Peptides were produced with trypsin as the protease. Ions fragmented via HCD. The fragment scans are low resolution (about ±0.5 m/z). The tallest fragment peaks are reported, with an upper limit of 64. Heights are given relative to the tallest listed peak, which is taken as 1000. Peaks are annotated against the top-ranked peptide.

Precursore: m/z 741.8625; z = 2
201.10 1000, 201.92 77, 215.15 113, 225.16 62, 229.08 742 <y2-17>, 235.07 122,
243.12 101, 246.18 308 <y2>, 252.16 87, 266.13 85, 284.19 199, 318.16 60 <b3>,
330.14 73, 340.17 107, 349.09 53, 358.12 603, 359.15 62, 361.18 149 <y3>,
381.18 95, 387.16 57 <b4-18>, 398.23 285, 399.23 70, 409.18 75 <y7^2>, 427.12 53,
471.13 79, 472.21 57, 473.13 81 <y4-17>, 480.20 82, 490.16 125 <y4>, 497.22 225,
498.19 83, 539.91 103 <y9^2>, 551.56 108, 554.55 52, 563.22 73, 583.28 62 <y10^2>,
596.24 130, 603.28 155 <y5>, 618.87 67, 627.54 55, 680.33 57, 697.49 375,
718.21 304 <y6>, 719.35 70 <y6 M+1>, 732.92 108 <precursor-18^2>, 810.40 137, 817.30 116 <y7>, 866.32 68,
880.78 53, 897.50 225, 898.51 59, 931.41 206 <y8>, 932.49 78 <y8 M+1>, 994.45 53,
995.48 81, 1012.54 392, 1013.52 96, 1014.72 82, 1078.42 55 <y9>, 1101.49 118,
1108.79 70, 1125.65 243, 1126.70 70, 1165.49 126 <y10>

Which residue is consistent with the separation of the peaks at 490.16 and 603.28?
The match is leucine or isoleucine (L/I): gap 113.12, residue mass 113.08.

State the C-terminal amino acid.
Lysine, K.

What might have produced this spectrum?
LGFSM(+15.99)NVDLEDVK
Reliability: almost certain, 99%

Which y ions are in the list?
y2, y3, y4, y5, y6, y7, y8, y9 and y10.

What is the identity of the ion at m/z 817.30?
The ion at m/z 817.30 is y7, corresponding to the last 7 residues (VDLEDVK), charge 1+.

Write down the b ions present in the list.
b3.